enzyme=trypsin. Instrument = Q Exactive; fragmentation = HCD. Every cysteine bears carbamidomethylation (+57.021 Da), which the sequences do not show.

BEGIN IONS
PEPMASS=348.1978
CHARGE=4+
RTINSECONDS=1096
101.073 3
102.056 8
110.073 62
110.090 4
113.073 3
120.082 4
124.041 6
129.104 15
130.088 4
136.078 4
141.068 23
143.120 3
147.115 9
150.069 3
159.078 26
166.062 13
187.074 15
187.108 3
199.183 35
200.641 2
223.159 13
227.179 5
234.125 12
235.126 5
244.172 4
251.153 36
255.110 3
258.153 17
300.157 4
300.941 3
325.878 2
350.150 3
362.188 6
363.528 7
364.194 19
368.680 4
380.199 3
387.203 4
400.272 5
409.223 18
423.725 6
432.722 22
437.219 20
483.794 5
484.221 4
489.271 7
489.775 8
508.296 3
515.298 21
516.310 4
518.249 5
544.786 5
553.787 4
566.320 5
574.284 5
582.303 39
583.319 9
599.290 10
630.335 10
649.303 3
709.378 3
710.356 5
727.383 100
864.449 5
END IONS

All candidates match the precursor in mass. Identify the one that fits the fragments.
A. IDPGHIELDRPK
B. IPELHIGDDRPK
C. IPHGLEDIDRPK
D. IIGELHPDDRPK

The peptide is IIGELHPDDRPK (D). Looking at matched b and y ions, we get 5 for A, 5 for B, 5 for C and 13 for D.

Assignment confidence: 0.99
Matched peaks: y1+ = 147.115, y2+ = 244.172, y3+ = 400.272, y3++ = 200.641, y4+ = 515.298, y4++ = 258.153, y6+ = 727.383, y6++ = 364.194, y7+ = 864.449, y7++ = 432.722, y8++ = 489.271, y9++ = 553.787, y10++ = 582.303, b2+ = 227.179, y1-H2O+ = 129.104, y1-NH3+ = 130.088, y6-H2O+ = 709.378, y6-NH3+ = 710.356, y7-H2O++ = 423.725, y9-H2O++ = 544.786, y11-NH3++ = 630.335, a2+ = 199.183, internal-GE-CO = 159.078, internal-GE = 187.074, internal-LH-CO = 223.159, internal-LH = 251.153, internal-IGE = 300.157, internal-HPD = 350.150, internal-ELH-H2O = 362.188, internal-ELH = 380.199, internal-GELH = 437.219, internal-PDDR = 484.221, immonium E = 102.056, immonium H = 110.073, y8++ 13C = 489.775